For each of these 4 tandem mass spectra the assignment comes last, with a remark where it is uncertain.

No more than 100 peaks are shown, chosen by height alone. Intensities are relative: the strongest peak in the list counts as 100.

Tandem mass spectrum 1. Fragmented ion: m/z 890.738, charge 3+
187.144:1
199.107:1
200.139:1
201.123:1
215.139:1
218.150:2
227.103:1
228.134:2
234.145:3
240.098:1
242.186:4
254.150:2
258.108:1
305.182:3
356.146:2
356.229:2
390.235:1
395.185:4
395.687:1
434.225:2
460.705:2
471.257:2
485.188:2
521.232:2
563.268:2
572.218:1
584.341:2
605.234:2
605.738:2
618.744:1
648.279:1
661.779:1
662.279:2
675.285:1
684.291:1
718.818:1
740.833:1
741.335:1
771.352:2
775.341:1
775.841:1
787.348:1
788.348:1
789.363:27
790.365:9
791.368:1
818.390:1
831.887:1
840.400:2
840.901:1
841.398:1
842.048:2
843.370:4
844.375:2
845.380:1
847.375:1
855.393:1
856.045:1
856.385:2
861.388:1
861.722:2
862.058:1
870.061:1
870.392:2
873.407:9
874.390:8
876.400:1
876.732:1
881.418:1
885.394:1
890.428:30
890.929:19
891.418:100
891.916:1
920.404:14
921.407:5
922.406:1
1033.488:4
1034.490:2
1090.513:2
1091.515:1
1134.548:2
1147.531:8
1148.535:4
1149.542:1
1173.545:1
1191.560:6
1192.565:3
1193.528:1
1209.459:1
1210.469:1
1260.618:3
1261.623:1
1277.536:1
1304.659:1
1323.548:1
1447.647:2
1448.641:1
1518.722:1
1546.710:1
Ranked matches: {"LKNDIEEQETLLGTIMPEEESAK and an iron(III) ion in place of three protons (+52.911 Da), position not fixed by the fragments": 0.90}
What each peak is:
218.150 y2
305.182 y3
434.225 y4
563.268 y5
789.363 y7
395.185 y7++
920.404 y8
460.705 y8++
1033.488 y9
1191.560 y11
242.186 b2
356.229 b3
471.257 b4
584.341 b5
200.139 y2-H2O
201.123 y2-NH3
675.285 y6-NH3
771.352 y7-H2O
1173.545 y11-H2O
187.144 int TL-CO
199.107 int PE-CO
215.139 int TL
227.103 int PE
240.098 int QE-H2O
258.108 int QE
356.146 int PEE
485.188 int PEEE
572.218 int PEEES
395.687 y7++ iso1
790.365 y7 iso1
791.368 y7 iso2
921.407 y8 iso1
922.406 y8 iso2
1034.490 y9 iso1
1192.565 y11 iso1

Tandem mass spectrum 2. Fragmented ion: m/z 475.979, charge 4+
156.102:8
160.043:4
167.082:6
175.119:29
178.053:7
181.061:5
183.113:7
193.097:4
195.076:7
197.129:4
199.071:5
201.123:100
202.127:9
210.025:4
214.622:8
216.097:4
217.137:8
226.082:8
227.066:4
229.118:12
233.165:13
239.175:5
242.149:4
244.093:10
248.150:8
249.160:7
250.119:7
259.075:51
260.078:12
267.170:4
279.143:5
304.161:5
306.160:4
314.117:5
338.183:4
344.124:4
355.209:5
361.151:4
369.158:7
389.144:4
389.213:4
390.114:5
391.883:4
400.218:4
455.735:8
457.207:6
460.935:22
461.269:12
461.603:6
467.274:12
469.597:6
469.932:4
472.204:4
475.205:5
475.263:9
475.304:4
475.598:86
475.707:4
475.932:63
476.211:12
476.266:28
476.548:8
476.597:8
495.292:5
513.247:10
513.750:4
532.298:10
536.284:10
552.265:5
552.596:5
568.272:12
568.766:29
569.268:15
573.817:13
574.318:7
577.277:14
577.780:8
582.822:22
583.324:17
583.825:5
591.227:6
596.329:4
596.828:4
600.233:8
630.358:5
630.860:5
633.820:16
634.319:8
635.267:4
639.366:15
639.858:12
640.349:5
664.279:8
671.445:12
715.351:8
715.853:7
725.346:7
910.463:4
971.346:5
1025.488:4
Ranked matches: {"DIENYIQDGKDDYK[+57.0215]K": 0.60, "DIENYIQDGKDDYKK[+57.0215]": 0.10}
The fragments leave the site open.
What each peak is (top candidate):
495.292 y3
248.150 y3++
725.346 y5
910.463 y7
455.735 y7++
304.161 y7+++
1025.488 y8
513.247 y8++
577.277 y9++
633.820 y10++
715.351 y11++
229.118 b2
472.204 b4
635.267 b5
568.272 y9-H2O++
568.766 y9-NH3++
201.123 a2
202.127 a2 iso1
513.750 y8++ iso1
569.268 y9-NH3++ iso1
577.780 y9++ iso1
634.319 y10++ iso1
715.853 y11++ iso1

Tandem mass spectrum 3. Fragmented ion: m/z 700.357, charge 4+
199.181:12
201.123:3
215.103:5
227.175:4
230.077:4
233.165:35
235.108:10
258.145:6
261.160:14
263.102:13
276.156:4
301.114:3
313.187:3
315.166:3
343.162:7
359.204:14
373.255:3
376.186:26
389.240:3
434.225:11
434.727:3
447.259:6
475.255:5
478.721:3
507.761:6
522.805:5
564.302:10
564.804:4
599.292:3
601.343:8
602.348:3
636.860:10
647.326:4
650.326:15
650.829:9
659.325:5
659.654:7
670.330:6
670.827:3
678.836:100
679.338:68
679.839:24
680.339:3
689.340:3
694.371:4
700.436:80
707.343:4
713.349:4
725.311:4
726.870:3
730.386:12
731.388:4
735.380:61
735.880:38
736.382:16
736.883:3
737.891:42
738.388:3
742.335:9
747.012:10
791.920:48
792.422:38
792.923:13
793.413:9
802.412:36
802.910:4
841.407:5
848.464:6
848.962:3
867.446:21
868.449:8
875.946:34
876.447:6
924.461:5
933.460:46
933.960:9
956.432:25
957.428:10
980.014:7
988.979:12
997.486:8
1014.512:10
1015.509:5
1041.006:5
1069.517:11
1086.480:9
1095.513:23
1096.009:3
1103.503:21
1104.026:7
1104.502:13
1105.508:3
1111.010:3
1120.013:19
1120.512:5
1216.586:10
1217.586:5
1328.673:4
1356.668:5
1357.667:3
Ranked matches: {"LAQE[+57.0215]NEVDFILLGGDLFHENKPSR": 0.35, "LAQENE[+57.0215]VDFILLGGDLFHENKPSR": 0.35}
The fragments leave the site open.
What each peak is (top candidate):
359.204 y3
601.343 y5
730.386 y6
867.446 y7
434.225 y7++
1014.512 y8
507.761 y8++
564.302 y9++
650.326 y11++
1356.668 y12
678.836 y12++
735.380 y13++
791.920 y14++
848.464 y15++
313.187 b3
742.335 b6
841.407 b7
956.432 b8
1103.503 b9
1216.586 b10
997.486 y8-NH3
670.330 y12-NH3++
726.870 y13-NH3++
725.311 b6-NH3
1086.480 b9-NH3
199.181 int IL-CO
215.103 int VD
227.175 int IL
230.077 int GGD
233.165 int FI-CO
235.108 int DF-CO
261.160 int FI
263.102 int DF
301.114 int E[+57.0215]N
343.162 int NEV
376.186 int DFI
475.255 int VDFI
434.727 y7++ iso1
564.804 y9++ iso1
602.348 y5 iso1
650.829 y11++ iso1
670.827 y12-NH3++ iso1
679.338 y12++ iso1
679.839 y12++ iso2
680.339 y12++ iso3
731.388 y6 iso1
735.880 y13++ iso1
736.382 y13++ iso2
736.883 y13++ iso3
792.422 y14++ iso1
792.923 y14++ iso2
848.962 y15++ iso1
868.449 y7 iso1
957.428 b8 iso1
1015.509 y8 iso1
1104.502 b9 iso1
1105.508 b9 iso2
1217.586 b10 iso1
1357.667 y12 iso1

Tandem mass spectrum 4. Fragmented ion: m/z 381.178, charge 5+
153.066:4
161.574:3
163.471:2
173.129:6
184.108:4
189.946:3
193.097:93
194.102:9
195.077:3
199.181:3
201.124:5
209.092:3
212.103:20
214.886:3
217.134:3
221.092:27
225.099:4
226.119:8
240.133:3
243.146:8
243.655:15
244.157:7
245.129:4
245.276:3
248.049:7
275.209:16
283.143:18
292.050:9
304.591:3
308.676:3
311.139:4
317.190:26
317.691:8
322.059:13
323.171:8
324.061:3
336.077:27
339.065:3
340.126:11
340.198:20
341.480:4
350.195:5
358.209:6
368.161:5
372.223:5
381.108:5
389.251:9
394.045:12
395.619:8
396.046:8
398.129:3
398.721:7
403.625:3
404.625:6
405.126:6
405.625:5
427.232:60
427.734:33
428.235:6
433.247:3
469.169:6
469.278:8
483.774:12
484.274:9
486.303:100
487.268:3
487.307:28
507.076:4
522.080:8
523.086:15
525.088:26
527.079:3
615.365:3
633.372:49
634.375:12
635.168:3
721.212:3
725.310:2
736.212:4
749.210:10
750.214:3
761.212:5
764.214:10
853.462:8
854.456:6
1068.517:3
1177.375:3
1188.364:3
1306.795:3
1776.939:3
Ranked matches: {"HSDELTSLLGYFPNKK, carrying an iron(III) ion in place of three protons (+52.911 Da) at an undetermined site": 0.90}
What each peak is:
275.209 y2
389.251 y3
486.303 y4
243.655 y4++
633.372 y5
317.190 y5++
398.721 y6++
853.462 y7
427.232 y7++
483.774 y8++
225.099 b2
340.126 b3
522.080 b4
635.168 b5
736.212 b6
372.223 y3-NH3
469.278 y4-NH3
308.676 y5-NH3++
173.129 int SL-CO
184.108 int PN-CO
193.097 int GY-CO
201.124 int SL
212.103 int PN
217.134 int FP-CO
221.092 int GY
243.146 int NK
245.129 int FP
283.143 int YF-CO
311.139 int YF
340.198 int PNK
368.161 int GYF
487.268 int FPNK
194.102 int GY-CO iso1
244.157 y4++ iso1
317.691 y5++ iso1
427.734 y7++ iso1
428.235 y7++ iso2
484.274 y8++ iso1
487.307 y4 iso1
634.375 y5 iso1

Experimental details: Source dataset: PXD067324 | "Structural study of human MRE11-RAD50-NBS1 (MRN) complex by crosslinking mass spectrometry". Derived from Homo sapiens. The digesting enzyme was trypsin. Instrument for these spectra: Orbitrap Exploris 480. Peaks come from MaxQuant's processed lists, in which most multiply charged fragments are given as 1+.